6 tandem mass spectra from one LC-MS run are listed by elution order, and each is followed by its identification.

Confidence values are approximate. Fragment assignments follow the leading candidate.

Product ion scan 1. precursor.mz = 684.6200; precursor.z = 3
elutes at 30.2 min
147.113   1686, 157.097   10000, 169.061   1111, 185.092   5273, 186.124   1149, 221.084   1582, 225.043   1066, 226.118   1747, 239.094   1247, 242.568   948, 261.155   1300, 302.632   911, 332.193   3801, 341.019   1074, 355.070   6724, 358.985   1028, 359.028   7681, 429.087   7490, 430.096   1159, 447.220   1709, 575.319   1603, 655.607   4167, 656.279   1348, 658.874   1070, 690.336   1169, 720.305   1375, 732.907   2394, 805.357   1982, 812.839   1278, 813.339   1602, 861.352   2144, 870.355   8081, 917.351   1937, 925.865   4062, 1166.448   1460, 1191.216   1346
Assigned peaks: 147.113 is y1, 261.155 is y2, 332.193 is y3, 447.220 is y4, 575.319 is y5, 690.336 is y6, 805.357 is y7, 1166.448 is y10, 812.839 is y15^2, 870.355 is y16^2, 655.607 is y18^3, 185.092 is b2, 861.352 is y16-H2O^2, 925.865 is y17-NH3^2, 157.097 is a2, 186.124 is int. GK, 226.118 is int. PQ, 813.339 is y15^2+i
Peptide: SPQN[Deamidated]GESGKDMDDDKDANK, probability 98%

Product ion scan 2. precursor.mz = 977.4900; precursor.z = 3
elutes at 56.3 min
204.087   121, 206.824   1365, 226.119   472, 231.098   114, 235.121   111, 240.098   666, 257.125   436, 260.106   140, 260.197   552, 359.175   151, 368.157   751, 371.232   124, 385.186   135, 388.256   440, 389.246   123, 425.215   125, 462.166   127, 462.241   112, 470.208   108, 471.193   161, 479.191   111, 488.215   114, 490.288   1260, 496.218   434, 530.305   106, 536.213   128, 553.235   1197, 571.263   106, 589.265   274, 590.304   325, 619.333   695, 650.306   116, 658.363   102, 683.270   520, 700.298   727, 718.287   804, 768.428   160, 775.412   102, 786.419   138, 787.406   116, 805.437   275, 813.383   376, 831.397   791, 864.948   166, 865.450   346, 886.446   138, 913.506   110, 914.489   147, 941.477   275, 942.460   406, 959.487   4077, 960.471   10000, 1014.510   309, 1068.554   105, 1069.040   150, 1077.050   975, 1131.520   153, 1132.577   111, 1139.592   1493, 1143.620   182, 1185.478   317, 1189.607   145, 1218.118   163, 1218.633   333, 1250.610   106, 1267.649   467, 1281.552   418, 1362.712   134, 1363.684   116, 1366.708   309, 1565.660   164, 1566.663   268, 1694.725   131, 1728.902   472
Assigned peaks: 530.305 is y4, 658.363 is y5, 786.419 is y6, 914.489 is y7, 1139.592 is y9, 1267.649 is y10, 1366.708 is y11, 1728.902 is y14, 864.948 is y14^2, 1077.050 is y18^2, 1189.607 is y20^2, 1218.118 is y21^2, 240.098 is b2, 368.157 is b3, 496.218 is b4, 553.235 is b5, 1132.577 is y19-NH3^2, 479.191 is b4-NH3, 536.213 is b5-NH3, 385.186 is int. QQQ, 425.215 is int. QPQA, 590.304 is int. PHQVQ
Peptide: [Gln->pyro-Glu]-QQQQGPQPQAQPHQVQPQQQQLQNR, probability 99%

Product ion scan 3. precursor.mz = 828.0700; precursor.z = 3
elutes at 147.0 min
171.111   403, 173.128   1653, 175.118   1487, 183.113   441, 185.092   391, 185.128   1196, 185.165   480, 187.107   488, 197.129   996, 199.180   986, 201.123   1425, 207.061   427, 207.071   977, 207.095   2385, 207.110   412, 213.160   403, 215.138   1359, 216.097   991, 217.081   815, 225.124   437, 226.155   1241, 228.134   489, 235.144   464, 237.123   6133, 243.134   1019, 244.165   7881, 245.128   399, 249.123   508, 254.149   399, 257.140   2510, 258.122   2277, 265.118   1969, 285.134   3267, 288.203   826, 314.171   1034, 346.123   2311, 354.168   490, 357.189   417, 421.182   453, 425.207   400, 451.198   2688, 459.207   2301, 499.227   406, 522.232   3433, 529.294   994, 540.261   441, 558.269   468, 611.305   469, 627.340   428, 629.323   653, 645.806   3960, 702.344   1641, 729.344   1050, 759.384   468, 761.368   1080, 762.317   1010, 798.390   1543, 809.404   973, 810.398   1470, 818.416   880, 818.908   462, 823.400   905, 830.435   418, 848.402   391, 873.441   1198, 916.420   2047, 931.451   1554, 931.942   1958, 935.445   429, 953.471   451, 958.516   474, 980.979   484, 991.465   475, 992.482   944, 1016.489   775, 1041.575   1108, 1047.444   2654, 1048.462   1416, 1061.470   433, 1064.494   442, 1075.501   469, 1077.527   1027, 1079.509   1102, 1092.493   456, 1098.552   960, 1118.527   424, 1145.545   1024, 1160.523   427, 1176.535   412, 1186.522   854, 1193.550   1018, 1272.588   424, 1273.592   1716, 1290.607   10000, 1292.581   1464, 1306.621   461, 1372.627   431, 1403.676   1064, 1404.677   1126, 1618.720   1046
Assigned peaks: 244.165 is y2, 529.294 is y5, 798.390 is y8, 935.445 is y9, 992.482 is y10, 540.261 is y11^2, 1193.550 is y12, 1290.607 is y13, 645.806 is y13^2, 702.344 is y14^2, 823.400 is y16^2, 931.451 is y18^2, 980.979 is y19^2, 1016.489 is y20^2, 265.118 is b2, 451.198 is b3, 522.232 is b4, 1079.509 is b9, 1403.676 is b12, 226.155 is y2-H2O, 1176.535 is y12-NH3, 1272.588 is y13-H2O, 1273.592 is y13-NH3, 1061.470 is b20-H2O^2, 237.123 is a2, 171.111 is int. AV, 187.107 is int. VS, 197.129 is int. VP, 215.138 is int. EL-CO, 217.081 is int. SE, 225.124 is int. EL-H2O, 243.134 is int. EL, 258.122 is int. WA, 346.123 is int. SEE, 357.189 is int. WAV, 421.182 is int. YWA, 459.207 is int. SEEL, 1404.677 is b12+i
Peptide: TYWAVSEELLPNSGHGPDGEVPK, probability 99%

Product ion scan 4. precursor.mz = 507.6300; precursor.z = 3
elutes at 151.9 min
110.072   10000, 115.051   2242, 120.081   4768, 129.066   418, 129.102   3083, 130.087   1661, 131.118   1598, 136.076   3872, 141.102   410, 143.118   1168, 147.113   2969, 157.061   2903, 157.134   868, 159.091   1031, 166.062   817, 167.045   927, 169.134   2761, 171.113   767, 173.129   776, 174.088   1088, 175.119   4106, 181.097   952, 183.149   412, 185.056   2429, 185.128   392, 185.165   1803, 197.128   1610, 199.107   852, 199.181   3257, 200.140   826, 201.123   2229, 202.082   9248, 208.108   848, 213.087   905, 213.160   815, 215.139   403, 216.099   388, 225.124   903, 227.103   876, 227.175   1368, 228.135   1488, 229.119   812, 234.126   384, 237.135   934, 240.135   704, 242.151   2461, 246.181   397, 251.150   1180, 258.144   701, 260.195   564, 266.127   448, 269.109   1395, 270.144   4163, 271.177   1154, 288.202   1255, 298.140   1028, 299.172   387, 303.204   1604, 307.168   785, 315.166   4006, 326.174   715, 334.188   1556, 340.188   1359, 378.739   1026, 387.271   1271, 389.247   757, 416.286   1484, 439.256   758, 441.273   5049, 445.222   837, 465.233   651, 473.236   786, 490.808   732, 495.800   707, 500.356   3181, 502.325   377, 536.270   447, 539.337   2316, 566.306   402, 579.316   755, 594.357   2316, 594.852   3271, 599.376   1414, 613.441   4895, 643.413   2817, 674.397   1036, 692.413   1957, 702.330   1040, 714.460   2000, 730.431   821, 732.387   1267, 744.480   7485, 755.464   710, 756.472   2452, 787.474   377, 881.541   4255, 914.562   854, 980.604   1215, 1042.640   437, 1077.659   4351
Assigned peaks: 175.119 is y1, 288.202 is y2, 387.271 is y3, 500.356 is y4, 613.441 is y5, 744.480 is y6, 881.541 is y7, 441.273 is y7^2, 980.604 is y8, 490.808 is y8^2, 1077.659 is y9, 539.337 is y9^2, 202.082 is b2, 315.166 is b3, 271.177 is y2-NH3, 594.852 is y10-NH3^2, 185.056 is b2-NH3, 298.140 is b3-NH3, 445.222 is b8-H2O^2, 174.088 is a2, 169.134 is int. PV-CO, 185.165 is int. LV-CO, 197.128 is int. PV, 199.181 is int. IL-CO, 200.140 is int. NL-CO, 213.160 is int. LV, 227.175 is int. IL, 228.135 is int. NL, 237.135 is int. VH, 242.151 is int. LQ, 269.109 is int. HM, 334.188 is int. PVH, 110.072 is Imm-H
Peptide: SNLQPVHMILVLR selected as M+1, probability 90%

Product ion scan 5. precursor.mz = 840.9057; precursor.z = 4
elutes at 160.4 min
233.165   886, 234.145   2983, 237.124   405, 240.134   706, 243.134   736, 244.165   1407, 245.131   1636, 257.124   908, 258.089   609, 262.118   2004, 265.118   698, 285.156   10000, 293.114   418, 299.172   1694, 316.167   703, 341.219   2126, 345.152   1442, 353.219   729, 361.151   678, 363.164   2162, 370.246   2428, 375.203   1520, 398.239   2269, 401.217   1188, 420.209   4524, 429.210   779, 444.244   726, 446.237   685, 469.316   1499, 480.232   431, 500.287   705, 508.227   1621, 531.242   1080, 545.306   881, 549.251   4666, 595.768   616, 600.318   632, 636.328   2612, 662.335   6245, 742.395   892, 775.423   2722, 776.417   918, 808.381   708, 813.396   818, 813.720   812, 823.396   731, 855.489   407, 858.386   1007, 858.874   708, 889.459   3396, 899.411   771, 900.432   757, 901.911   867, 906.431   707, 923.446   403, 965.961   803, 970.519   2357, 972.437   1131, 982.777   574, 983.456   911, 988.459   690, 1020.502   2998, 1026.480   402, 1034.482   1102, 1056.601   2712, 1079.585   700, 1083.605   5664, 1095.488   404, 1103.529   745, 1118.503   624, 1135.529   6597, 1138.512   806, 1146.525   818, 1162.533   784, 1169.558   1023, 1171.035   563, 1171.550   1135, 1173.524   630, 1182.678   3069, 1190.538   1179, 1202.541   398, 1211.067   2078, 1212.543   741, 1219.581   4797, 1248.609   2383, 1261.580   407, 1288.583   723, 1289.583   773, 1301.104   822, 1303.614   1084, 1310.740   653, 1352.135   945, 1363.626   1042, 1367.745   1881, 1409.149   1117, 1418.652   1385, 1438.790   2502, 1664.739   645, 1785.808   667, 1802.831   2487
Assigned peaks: 234.145 is y2, 420.209 is y4, 549.251 is y5, 662.335 is y6, 775.423 is y7, 889.459 is y8, 1135.529 is y10, 1248.609 is y11, 1363.626 is y12, 1802.831 is y16, 901.911 is y16^2, 965.961 is y17^2, 1034.482 is y18^2, 1219.581 is y21^2, 813.396 is y21^3, 1301.104 is y22^2, 988.459 is y25^3, 285.156 is b3, 398.239 is b4, 545.306 is b5, 923.446 is b8, 1020.502 is b9, 1171.035 is b20^2, 900.432 is b23^3, 531.242 is y5-H2O, 1118.503 is y10-NH3, 1785.808 is y16-NH3, 1211.067 is y21-NH3^2, 742.395 is b7-H2O, 906.431 is b8-NH3, 1162.533 is b10-H2O, 370.246 is a4, 237.124 is int. TY-CO, 243.134 is int. LE, 258.089 is int. PC[Carbamidomethyl], 262.118 is int. FN, 265.118 is int. TY, 299.172 is int. ANL, 341.219 is int. NLL, 345.152 is int. FNT-H2O, 363.164 is int. FNT, 375.203 is int. NLF, 446.237 is int. ANLF, 636.328 is int. PC[Carbamidomethyl]LHK
Peptide: VANLFNTYPC[Carbamidomethyl]LHKPNNNDIDMNLLEGESK, probability 99%

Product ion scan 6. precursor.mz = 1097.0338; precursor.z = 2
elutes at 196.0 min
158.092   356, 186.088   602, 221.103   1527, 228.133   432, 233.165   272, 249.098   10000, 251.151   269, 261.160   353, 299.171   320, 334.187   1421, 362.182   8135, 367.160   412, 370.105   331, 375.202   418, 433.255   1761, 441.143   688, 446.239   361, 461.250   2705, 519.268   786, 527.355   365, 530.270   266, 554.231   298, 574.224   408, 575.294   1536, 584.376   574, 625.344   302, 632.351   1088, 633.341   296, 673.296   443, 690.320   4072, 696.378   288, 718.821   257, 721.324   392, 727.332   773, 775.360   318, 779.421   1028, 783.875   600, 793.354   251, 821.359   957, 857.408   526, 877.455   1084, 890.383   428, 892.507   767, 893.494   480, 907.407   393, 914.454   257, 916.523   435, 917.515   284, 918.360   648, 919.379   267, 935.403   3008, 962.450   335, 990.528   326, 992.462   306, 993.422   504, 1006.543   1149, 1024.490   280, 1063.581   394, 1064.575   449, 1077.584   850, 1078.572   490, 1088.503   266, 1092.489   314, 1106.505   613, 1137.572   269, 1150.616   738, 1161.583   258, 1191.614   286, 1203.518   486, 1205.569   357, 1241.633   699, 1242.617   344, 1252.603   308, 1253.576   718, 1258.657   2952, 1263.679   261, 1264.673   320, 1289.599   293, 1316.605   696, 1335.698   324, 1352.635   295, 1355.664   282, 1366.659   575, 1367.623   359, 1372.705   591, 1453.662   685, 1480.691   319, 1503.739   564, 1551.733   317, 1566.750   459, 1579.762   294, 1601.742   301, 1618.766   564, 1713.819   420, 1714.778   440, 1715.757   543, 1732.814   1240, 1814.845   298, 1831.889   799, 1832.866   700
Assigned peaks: 367.160 is y3, 877.455 is y7, 1258.657 is y11, 1372.705 is y12, 1503.739 is y13, 1618.766 is y14, 1732.814 is y15, 1831.889 is y16, 249.098 is b2, 362.182 is b3, 461.250 is b4, 575.294 is b5, 690.320 is b6, 821.359 is b7, 935.403 is b8, 1203.518 is b11, 1316.605 is b12, 1453.662 is b13, 727.332 is b13^2, 1566.750 is b14, 783.875 is b14^2, 1713.819 is b15, 857.408 is b15^2, 1241.633 is y11-NH3, 1355.664 is y12-NH3, 1601.742 is y14-NH3, 1814.845 is y16-NH3, 673.296 is b6-NH3, 718.821 is b13-NH3^2, 775.360 is b14-NH3^2, 221.103 is a2, 334.187 is a3, 433.255 is a4, 907.407 is a8, 158.092 is int. NA-CO, 186.088 is int. NA, 228.133 is int. NL, 233.165 is int. LF-CO, 251.151 is int. HI, 261.160 is int. LF, 299.171 is int. INA, 375.202 is int. FIN, 446.239 is int. FINA, 519.268 is int. PGNLH, 632.351 is int. PGNLHL
Peptide: [Gln->pyro-Glu]-QHIVNDMNPGNLHLFINAY, probability 99%

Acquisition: This one is from Homo sapiens. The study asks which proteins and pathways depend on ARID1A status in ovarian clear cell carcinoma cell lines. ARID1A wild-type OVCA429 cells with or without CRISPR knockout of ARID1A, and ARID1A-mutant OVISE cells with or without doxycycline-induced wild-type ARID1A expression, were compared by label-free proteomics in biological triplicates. Sample details: strain: OVISE; material: cultured cells; genotype: ARID1A mutant with tet-inducible wild-type ARID1A; treatment: doxycycline (ARID1A induction); dose: 1 µg/ml; time: 96 h; medium: RPMI 1640 with 10% fetal calf serum. Fragmentation was carried out by HCD.